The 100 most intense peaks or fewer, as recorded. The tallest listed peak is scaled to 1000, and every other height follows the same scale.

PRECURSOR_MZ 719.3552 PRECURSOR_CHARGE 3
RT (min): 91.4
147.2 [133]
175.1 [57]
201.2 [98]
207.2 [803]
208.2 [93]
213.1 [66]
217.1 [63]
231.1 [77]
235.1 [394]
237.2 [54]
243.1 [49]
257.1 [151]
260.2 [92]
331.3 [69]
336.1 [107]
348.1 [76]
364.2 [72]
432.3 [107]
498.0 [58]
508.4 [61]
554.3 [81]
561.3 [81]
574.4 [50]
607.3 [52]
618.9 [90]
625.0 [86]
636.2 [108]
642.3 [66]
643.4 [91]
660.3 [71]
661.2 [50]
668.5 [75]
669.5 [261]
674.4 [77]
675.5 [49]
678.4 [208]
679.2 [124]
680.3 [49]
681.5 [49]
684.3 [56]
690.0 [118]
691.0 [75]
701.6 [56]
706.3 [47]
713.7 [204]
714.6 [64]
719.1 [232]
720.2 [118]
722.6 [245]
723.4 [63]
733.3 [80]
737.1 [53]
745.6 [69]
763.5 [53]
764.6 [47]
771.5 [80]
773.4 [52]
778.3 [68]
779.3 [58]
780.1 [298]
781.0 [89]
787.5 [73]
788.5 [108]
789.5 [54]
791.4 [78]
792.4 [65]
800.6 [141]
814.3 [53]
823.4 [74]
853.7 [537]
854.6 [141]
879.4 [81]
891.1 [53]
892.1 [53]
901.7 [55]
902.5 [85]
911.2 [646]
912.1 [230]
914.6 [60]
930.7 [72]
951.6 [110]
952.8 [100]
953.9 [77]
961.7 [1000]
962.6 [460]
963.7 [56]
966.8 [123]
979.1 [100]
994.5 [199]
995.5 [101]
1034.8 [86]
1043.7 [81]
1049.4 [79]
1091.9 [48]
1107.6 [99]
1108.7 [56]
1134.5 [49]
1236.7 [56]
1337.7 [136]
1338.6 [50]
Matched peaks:
* 147.2 = y1 +K
* 1107.6 = y10
* 554.3 = y10++
* 853.7 = y17++
* 961.7 = y19++ +SE
* 235.1 = b2 +M(+15.99)S
* 1049.4 = b11
* 668.5 = y6-H2O
* 561.3 = b5-H2O
* 678.4 = b14-H2O++
* 207.2 = a2
* 713.7 = parent-H2O+++
* 1108.7 = y10 13C
Proposed peptides:
1) M(+15.99)SSEQSAPGASPRAPRPGTQK 90%
2) AYTNFDAERDALNIETAIK via the M+1 peak 5%
Different peptides fit this precursor.
PTMs: oxidation on M1
Monoisotopic mass: 2155.0440 Da
Precursor mass error: -0.1 ppm
Explained intensity: 30%
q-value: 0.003
Protein: Leucine-rich repeat-containing protein 71 (LRRC71, Q8N4P6)
Position in protein: 1-21
Protein's organism: Homo sapiens

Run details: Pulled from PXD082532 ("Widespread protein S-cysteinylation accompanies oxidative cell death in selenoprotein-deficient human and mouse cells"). Species listed for the study: Homo sapiens and Mus musculus. Sample conditions: extract: in-gel tryptic digest. The proteins underwent trypsin digestion. The peptide ions were fragmented by HCD; the mass spectrometer was Orbitrap Fusion Lumos. Fragments were measured at unit resolution, so match them within 0.5 m/z.